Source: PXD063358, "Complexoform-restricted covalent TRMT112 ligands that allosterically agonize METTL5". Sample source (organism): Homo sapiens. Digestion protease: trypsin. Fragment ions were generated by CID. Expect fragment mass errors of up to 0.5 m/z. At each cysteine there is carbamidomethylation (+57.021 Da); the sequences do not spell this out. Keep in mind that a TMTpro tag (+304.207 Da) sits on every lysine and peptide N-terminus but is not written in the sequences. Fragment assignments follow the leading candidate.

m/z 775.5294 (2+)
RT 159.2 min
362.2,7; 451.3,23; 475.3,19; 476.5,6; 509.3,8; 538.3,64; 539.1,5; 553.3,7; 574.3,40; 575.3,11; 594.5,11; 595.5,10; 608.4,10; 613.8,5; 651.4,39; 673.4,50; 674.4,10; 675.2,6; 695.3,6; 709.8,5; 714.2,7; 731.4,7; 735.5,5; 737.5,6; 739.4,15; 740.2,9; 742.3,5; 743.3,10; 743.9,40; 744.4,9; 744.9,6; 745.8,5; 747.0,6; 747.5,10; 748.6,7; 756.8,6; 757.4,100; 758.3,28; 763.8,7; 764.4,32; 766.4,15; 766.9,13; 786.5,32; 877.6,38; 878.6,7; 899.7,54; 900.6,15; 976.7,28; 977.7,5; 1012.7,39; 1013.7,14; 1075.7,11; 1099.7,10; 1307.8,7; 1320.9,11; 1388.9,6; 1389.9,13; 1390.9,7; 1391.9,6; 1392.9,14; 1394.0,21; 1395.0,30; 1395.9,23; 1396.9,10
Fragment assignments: 362.2 b1, 451.3 y1, 475.3 b2, 538.3 y2, 539.1 y2 M+1, 574.3 b3, 575.3 b3 M+1, 651.4 y3, 673.4 b4, 674.4 b4 M+1, 747.5 y4-NH3, 764.4 y4, 766.4 prec-H2O++, 786.5 b5, 877.6 y5, 878.6 y5 M+1, 899.7 b6, 900.6 b6 M+1, 976.7 y6, 977.7 y6 M+1, 1012.7 b7, 1013.7 b7 M+1, 1075.7 y7, 1099.7 b8
Likeliest peptide: GLVVLLISK
Chance of being right: 99%
Mods: only the fixed ones
Theoretical neutral mass: 1549.0464 Da
Precursor error: -1.4 ppm
Share of listed intensity explained: 53%
Backbone bonds with an ion: 8 of 8
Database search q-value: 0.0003
Protein: All trans-polyprenyl-diphosphate synthase PDSS2 (PDSS2, Q86YH6)
Residues: 113-121
Species: Homo sapiens
Precursor neutral mass: 1549.044 Da
Residues whose order the peaks leave open: none